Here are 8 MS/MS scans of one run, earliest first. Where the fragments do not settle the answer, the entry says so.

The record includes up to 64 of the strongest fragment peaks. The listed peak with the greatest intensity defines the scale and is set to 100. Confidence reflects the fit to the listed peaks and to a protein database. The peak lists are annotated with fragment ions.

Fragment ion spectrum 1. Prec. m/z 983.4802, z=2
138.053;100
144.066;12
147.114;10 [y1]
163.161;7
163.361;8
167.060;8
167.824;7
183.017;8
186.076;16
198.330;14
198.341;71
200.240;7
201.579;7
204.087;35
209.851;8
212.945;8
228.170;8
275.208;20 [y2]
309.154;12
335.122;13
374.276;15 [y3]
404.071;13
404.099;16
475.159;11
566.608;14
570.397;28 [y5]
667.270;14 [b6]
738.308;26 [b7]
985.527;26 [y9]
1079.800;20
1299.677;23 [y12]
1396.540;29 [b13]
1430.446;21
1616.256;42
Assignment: DVADHEAKN(deam)GNDEPVVKK
Assignment confidence: 0.90

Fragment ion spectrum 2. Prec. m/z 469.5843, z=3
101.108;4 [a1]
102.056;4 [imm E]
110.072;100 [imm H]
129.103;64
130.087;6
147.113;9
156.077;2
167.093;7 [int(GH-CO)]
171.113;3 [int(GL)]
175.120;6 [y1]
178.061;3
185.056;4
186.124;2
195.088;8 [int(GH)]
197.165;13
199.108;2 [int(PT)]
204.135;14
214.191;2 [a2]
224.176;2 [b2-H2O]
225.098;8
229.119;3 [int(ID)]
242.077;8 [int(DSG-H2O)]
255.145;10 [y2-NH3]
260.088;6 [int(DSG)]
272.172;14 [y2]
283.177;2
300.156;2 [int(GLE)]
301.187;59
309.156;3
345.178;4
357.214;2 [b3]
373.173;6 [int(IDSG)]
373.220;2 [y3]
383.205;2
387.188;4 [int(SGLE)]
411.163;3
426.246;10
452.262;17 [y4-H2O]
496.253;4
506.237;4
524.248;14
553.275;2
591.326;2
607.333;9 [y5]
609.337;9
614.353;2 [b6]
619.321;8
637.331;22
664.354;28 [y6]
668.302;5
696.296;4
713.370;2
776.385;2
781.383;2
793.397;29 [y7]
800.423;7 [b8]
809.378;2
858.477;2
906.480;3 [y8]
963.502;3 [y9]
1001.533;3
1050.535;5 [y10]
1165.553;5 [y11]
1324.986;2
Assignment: KIDSGLEGHPTPR
Assignment confidence: 0.75
Alternative assignments: none of these [0.25]

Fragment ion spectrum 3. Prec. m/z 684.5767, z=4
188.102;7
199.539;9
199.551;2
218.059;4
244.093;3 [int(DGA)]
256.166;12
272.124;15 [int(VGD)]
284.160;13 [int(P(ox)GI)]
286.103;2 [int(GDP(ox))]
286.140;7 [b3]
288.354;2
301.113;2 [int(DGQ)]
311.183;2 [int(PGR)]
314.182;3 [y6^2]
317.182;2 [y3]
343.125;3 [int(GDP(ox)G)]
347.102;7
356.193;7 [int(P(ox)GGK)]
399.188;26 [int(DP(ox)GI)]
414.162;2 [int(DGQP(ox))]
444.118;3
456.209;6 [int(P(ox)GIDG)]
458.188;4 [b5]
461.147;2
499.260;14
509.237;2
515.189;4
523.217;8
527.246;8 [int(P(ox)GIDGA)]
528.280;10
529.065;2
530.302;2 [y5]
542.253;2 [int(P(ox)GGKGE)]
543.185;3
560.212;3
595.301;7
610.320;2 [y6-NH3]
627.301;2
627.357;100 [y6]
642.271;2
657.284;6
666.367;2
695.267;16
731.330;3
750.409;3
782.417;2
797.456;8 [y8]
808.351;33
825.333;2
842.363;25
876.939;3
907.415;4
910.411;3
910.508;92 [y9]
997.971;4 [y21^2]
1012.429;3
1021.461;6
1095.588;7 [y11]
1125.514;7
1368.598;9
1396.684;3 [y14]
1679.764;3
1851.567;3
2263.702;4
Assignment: GEVGDP(ox)GIDGAP(ox)GGKGEDGQP(ox)GLPGRP(ox)GK
Assignment confidence: 0.35
Alternative assignments: none of these [0.65]

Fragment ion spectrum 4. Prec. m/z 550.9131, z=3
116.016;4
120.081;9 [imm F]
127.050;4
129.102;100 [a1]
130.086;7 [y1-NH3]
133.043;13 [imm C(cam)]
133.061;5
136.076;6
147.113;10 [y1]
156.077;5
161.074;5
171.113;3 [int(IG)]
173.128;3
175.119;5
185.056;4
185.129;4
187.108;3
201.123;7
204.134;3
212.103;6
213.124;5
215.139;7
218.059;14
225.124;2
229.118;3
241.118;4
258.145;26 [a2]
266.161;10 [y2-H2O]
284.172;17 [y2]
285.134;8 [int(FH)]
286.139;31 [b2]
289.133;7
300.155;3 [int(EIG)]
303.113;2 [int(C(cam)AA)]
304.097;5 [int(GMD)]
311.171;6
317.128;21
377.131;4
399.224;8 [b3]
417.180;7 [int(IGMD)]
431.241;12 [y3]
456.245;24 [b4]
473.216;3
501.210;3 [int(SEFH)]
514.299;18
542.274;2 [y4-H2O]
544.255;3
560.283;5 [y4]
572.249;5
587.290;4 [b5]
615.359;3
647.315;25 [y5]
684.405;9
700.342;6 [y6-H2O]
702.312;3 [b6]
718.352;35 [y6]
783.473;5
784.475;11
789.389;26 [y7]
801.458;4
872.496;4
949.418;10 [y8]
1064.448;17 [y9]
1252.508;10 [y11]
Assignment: (cam)-VEIGMDC(cam)AASEFHK
Assignment confidence: 0.75
Alternative assignments: none of these [0.25]

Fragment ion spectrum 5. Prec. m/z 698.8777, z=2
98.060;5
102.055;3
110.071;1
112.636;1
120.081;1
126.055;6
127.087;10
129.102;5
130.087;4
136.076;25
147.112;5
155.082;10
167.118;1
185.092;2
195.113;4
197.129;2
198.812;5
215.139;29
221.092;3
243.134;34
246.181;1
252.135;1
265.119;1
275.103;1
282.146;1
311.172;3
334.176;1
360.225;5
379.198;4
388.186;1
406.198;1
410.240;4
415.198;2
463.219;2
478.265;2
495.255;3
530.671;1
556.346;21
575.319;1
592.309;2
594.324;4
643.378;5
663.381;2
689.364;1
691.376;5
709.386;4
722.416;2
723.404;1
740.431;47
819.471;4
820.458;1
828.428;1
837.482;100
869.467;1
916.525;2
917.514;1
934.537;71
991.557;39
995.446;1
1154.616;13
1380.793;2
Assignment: no peptide assigned

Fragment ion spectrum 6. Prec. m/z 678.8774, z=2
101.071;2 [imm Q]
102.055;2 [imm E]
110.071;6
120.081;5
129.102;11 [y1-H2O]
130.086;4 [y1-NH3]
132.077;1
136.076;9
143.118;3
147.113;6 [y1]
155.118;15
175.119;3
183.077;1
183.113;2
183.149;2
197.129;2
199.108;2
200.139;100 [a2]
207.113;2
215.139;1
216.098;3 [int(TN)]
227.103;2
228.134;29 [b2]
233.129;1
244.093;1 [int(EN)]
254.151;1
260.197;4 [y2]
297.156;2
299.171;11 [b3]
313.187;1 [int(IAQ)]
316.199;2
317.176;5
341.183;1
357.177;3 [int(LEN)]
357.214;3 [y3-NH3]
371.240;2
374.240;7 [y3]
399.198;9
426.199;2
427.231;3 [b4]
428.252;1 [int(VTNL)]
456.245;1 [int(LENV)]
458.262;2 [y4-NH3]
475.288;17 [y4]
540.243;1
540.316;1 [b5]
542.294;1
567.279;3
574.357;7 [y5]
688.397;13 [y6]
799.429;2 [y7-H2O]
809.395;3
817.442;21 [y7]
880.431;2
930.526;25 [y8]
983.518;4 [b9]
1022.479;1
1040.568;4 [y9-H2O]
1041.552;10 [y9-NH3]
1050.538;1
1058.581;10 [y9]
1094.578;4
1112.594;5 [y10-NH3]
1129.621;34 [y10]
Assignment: (cam)-GIAQLENVTNLK
Assignment confidence: 0.65
Alternative assignments: none of these [0.35]

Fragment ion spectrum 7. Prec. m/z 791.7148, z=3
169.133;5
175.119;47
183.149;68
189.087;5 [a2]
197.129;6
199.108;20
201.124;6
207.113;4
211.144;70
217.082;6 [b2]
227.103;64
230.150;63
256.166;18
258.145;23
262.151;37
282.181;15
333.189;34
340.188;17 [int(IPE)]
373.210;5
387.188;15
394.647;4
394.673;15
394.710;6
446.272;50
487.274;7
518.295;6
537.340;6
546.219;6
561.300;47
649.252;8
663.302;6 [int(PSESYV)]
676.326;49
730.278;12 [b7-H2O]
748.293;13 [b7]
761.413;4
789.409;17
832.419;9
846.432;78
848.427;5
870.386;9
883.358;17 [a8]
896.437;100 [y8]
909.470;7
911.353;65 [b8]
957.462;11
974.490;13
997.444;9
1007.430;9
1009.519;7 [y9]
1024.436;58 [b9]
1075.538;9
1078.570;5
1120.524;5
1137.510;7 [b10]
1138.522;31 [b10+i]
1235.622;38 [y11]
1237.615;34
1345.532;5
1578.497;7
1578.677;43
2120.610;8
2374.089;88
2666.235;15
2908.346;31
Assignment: SEHGSSYYLIPEIPSESYVSK picked at isotope +1
Assignment confidence: 0.90

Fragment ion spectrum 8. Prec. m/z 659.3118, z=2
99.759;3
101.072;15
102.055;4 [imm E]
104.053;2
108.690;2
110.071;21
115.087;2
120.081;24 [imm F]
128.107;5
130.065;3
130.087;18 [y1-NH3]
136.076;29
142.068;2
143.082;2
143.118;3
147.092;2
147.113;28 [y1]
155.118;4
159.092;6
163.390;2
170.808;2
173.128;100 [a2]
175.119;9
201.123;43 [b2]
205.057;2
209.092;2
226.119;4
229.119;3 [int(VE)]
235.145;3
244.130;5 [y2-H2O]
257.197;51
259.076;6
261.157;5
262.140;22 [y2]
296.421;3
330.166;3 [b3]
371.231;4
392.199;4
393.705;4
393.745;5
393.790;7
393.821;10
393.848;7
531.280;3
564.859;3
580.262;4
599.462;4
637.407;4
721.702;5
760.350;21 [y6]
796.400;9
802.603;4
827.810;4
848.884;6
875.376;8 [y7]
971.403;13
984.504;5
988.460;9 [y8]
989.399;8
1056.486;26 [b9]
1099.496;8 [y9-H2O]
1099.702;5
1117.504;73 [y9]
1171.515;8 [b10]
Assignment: TVELDTFLDDK with a sodium ion in place of a proton (+21.982 Da); the site is not settled
Assignment confidence: 0.90

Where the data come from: The sample was sourced from Schistosoma mansoni. Conditions of this sample: material: esophageal fragment; time: adult, 45 days after mouse infection. Digested with trypsin.